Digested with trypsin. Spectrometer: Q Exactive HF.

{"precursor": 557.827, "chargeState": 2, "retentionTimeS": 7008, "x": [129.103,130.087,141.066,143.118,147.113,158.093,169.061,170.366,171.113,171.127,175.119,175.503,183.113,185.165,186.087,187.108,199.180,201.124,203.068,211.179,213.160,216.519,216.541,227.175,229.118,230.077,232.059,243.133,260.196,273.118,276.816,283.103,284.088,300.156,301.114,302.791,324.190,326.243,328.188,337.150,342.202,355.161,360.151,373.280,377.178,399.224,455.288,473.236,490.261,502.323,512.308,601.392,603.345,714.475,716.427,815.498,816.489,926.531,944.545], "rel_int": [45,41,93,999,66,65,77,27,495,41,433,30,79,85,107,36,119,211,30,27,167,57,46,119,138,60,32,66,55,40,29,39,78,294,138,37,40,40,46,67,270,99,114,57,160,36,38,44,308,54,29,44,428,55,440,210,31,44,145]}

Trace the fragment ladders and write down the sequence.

Converting the precursor at m/z 557.827 (2+) to neutral mass gives 1113.639 Da.

The y series goes from the C-terminus, and its starting value is water plus a proton (19.018):
y1 175.119: +156.101 = R
y3 377.178: +202.059 = a gap consistent with A + M, or D + S
y4 490.261: +113.083 = L/I
y5 603.345: +113.084 = L/I
y6 716.427: +113.082 = L/I
y7 815.498: +99.071 = V
y8 944.545: +129.047 = E
From: last y ion; to: whole peptide (MH+); difference: 170.10 = a gap consistent with A + V, or G + L/I

The b series is read from the N-terminus and starts from a proton (1.007):
b2 171.113: +170.106 = a gap consistent with A + V, or G + L/I
b3 300.156: +129.043 = E
b4 399.224: +99.068 = V
b5 512.308: +113.084 = L/I

Putting the steps together: <170.106>EVLLL<202.059>R. This is not a full sequence. Any L could be I.

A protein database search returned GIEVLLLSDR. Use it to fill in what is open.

170.106: GI, 170.106 by calculation
202.059: SD, 202.059 by calculation
Calculated mass 1113.639 Da; observed 1113.639 Da.

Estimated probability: 99%
Peak annotations: 143.12 a2; 171.11 b2; 716.43 y6; 175.12 y1; 603.35 y5; 490.26 y4; 300.16 b3; 342.20 IEV internal; 201.12 LS internal; 815.50 y7; 213.16 VL internal; 377.18 y3; 944.55 y8; 229.12 EV internal; 227.18 LL internal; 199.18 LL-28 internal; 360.15 y3-17; 185.17 VL-28 internal; 183.11 LS-18 internal; 243.13 IE internal; 158.09 y1-17; 473.24 y4-17; 926.53 y8-18; 324.19 IEV-18 internal; 273.12 y2-17; 326.24 VLL internal; 455.29 IEVL internal; 399.22 b4; 203.07 SD internal; 512.31 b5